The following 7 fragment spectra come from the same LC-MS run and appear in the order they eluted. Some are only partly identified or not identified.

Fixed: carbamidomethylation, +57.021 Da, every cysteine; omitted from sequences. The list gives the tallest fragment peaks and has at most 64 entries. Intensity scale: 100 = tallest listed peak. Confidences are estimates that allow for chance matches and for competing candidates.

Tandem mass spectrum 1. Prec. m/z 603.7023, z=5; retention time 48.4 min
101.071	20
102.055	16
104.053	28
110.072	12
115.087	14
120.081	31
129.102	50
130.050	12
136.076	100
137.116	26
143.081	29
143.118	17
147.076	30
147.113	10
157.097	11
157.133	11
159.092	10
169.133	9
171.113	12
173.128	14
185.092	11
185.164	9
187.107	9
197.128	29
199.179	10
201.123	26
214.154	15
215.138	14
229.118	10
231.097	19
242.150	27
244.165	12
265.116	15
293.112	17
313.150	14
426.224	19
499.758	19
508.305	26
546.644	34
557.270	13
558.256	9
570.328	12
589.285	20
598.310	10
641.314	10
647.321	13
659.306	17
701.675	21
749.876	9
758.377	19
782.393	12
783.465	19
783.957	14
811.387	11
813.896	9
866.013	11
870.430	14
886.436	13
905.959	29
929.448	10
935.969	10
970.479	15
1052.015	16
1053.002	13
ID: AAVPSGASTGIYEALELRDN[Deamidated]DKTRYMGK
ID confidence: 90%
From protein: Alpha-enolase (ENO1, P06733)
Labelled peaks: y1 +K at 147.113, y8^2 at 499.758, y9^2 +N[Deamidated] at 557.270, y13^2 at 813.896, y15^2 +AL at 905.959, y16^2 +E at 970.479, y16^3 at 647.321, y17^2 +Y at 1052.015, y17^3 at 701.675, y19^3 +GI at 758.377, b2 +AA at 143.081, b3 +V at 242.150, y1-18 at 129.102, y2-17 at 187.107, a2 at 115.087, a3 at 214.154, int. PSGA at 313.150, E immonium at 102.055, M immonium at 104.053, Y immonium at 136.076

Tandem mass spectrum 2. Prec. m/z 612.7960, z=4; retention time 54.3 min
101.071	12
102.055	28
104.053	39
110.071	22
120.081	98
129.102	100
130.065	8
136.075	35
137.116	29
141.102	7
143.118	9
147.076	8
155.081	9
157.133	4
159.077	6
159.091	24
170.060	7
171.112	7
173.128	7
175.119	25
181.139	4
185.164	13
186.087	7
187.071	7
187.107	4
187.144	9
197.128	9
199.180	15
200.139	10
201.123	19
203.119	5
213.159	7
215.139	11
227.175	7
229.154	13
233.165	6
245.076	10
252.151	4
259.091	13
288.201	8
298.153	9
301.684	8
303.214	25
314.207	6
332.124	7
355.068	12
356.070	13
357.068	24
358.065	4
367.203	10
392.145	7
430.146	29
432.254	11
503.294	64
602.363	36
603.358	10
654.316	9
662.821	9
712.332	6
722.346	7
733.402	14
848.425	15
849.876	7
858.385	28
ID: KWGFTKFNADEFEDMVAEKR
ID confidence: 90%
From protein: Large ribosomal subunit protein uL16 (RPL10, P27635)
Labelled peaks: y1 +R at 175.119, y2 +K at 303.214, y3 +E at 432.254, y4 +A at 503.294, y4^2 at 252.151, y5 +V at 602.363, y5^2 at 301.684, y6 +M at 733.402, y6^2 at 367.203, y7 +D at 848.425, b11^2 at 662.821, b14^2 +FED at 858.385, b2-17 at 298.153, b14-17^2 at 849.876, int. VA-28 at 143.118, int. AD-28 at 159.077, int. VA at 171.112, int. NA at 186.087, int. AD at 187.071, int. DE at 245.076, int. DEF at 392.145, E immonium at 102.055, M immonium at 104.053, F immonium at 120.081, W immonium at 159.091

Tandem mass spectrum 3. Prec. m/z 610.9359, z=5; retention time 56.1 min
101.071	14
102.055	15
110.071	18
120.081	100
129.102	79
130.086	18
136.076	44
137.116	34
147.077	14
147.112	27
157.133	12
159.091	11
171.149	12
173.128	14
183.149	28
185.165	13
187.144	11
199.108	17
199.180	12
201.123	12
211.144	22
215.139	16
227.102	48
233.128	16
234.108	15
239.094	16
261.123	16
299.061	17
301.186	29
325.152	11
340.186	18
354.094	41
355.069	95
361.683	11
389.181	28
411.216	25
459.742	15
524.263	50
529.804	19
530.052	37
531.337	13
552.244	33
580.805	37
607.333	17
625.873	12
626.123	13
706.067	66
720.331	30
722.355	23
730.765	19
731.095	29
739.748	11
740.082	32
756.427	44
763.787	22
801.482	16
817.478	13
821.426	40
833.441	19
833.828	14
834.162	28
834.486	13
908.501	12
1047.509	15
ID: PYQYPALTPEQKKELSDIAHRIVAPGK picked at isotope +1
ID confidence: 90%
From protein: Fructose-bisphosphate aldolase A (ALDOA, P04075)
Labelled peaks: y1 +K at 147.112, y3 +PG at 301.186, y10^2 at 531.337, y15^2 at 817.478, y19^3 at 706.067, y20^3 +T at 739.748, b2 +PY at 261.123, b3 +Q at 389.181, b4 +Y at 552.244, b6 +PA at 720.331, y1-18 at 129.102, y1-17 at 130.086, a2 at 233.128, precursor-17^5 at 607.333, Q immonium at 101.071, E immonium at 102.055, H immonium at 110.071, Y immonium at 136.076, y20^3 iso1 at 740.082

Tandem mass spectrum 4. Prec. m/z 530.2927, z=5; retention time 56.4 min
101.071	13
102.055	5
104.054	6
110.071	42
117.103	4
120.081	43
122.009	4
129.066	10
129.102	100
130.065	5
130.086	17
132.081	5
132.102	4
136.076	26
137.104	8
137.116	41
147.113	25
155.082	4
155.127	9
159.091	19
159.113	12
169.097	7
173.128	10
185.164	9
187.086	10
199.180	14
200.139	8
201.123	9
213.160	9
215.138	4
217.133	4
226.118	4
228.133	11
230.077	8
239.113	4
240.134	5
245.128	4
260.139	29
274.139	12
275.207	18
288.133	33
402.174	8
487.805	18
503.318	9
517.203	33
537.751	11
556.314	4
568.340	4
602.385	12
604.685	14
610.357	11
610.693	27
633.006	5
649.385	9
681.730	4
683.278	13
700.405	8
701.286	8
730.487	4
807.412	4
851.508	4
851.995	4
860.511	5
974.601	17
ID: TWNDPSVQQDIKFLPFKVVEKK picked at isotope +1
ID confidence: 90%
From protein: Endoplasmic reticulum chaperone BiP (HSPA5, P11021)
Labelled peaks: y1 +K at 147.113, y2 +K at 275.207, y4 +VE at 503.318, y5 +V at 602.385, y6 +K at 730.487, y8 +PF at 974.601, y8^2 at 487.805, y16^3 at 649.385, b2 +TW at 288.133, b3 +N at 402.174, b4 +D at 517.203, b6 +PS at 701.286, y1-18 at 129.102, y1-17 at 130.086, b6-18 at 683.278, a2 at 260.139, int. PFKVVE at 700.405, Q immonium at 101.071, E immonium at 102.055, F immonium at 120.081, W immonium at 159.091

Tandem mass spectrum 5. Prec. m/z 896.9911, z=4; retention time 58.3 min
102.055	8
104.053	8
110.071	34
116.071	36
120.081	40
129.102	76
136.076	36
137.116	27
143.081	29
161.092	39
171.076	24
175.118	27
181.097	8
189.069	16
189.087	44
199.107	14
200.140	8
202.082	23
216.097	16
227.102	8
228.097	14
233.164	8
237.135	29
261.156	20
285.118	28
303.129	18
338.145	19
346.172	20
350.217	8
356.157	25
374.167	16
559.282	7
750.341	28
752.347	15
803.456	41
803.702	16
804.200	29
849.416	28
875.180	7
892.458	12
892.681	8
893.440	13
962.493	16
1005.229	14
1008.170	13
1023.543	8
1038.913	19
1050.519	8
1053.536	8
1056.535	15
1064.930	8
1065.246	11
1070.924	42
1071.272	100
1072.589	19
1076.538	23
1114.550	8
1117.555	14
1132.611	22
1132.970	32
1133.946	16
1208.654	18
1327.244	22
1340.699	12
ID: STGGAPTFNVTVTKTDKTLVLLMGKEGVHGGLINK picked at isotope +1
ID confidence: 55%
Labelled peaks: y2 +NK at 261.156, y10 at 1023.543, y12 +GK at 1208.654, y33^3 at 1132.611, b2 +ST at 189.087, b4 +GG at 303.129, b5 +A at 374.167, b32^3 at 1070.924, y1-18 at 129.102, b2-18 at 171.076, b3-18 at 228.097, b4-18 at 285.118, b5-18 at 356.157, b12-18 at 1114.550, a2 at 161.092, a5 at 346.172, int. TGG at 216.097, int. PTFNV at 559.282, E immonium at 102.055, M immonium at 104.053, H immonium at 110.071, F immonium at 120.081

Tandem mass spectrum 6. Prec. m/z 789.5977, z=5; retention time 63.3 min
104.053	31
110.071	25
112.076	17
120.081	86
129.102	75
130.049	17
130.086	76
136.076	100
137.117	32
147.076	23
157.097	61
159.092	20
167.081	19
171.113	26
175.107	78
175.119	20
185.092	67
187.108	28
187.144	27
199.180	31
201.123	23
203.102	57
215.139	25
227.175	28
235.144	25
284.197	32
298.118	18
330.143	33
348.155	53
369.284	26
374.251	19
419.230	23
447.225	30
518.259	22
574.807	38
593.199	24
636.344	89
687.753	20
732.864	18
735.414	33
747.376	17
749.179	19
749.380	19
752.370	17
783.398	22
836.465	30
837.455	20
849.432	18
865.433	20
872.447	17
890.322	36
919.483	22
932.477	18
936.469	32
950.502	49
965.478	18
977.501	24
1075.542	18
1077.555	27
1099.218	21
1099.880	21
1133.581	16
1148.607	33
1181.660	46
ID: TTPSYVAFTDTERLIGDAAKNQVAMNPTNTVFDAKR picked at isotope +1
ID confidence: 85%
From protein: Heat shock cognate 71 kDa protein (HSPA8, P11142)
Labelled peaks: y1 +R at 175.119, y3 +AK at 374.251, y5 +FD at 636.344, y6 +V at 735.414, y7 +T at 836.465, y8 +N at 950.502, y10 +PT at 1148.607, y10^2 at 574.807, y13^2 +AMN at 732.864, b2 +TT at 203.102, b2-18 at 185.092, a2 at 175.107, int. LIG at 284.197, int. PSY-18 at 330.143, int. PSY at 348.155, int. VAFT at 419.230, int. PSYV at 447.225, int. PSYVA at 518.259, M immonium at 104.053, F immonium at 120.081, Y immonium at 136.076

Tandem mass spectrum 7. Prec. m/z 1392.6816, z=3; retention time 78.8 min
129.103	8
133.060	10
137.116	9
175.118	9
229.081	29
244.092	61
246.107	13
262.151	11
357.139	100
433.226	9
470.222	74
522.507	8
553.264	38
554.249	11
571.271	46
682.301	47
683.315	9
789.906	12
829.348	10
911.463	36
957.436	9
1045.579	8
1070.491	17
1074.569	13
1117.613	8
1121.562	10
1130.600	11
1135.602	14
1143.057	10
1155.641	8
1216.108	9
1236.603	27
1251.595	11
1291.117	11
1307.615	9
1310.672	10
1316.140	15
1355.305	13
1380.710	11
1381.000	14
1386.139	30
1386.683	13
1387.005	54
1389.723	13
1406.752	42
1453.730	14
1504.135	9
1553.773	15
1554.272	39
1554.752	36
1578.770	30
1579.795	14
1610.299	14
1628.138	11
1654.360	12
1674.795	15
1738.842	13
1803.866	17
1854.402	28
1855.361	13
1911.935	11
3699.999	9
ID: [Acetyl]-ADQLTEEQIAEFKEAFSLFDKDGDGTITTKELGTVMR
ID confidence: 90%
Labelled peaks: y1 +R at 175.118, y10 at 1135.602, y13 +GTI at 1406.752, y15^2 +GD at 789.906, y17^2 +KD at 911.463, y22^2 at 1216.108, y24^2 +EA at 1316.140, y26^2 +FK at 1453.730, y28^2 +AE at 1553.773, y29^2 +I at 1610.299, y31^2 +EQ at 1738.842, b2 +[Acetyl]-AD at 229.081, b3 +Q at 357.139, b4 +L at 470.222, b5 +T at 571.271, b7 +EE at 829.348, b9 +QI at 1070.491, b14 at 1674.795, y10-18 at 1117.613, y13-17 at 1389.723, y24-17^2 at 1307.615, b5-18 at 553.264, b5-17 at 554.249, b6-18 at 682.301, b22-17^2 at 1291.117, precursor-18^3 at 1386.683, precursor-17^3 at 1387.005, int. DQ at 244.092, y28^2 iso1 at 1554.272

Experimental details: This sample is of Homo sapiens origin. The study combines limited proteolysis with SILAC to find proteins whose conformation differs between the non-tumorigenic breast epithelial cell line MCF-10A and the breast cancer cell line MCF-7. Lysates from the two labelled cell lines were mixed and digested either with proteinase K then trypsin, or with trypsin alone. MCF-7 versus MCF-7 mixes served as a null control. Recorded for this sample: material: cell lysate; method: SILAC, Q Exactive; silac pair: MCF-10A vs MCF-7. Proteins were cut into peptides with trypsin. Fragmentation type: HCD.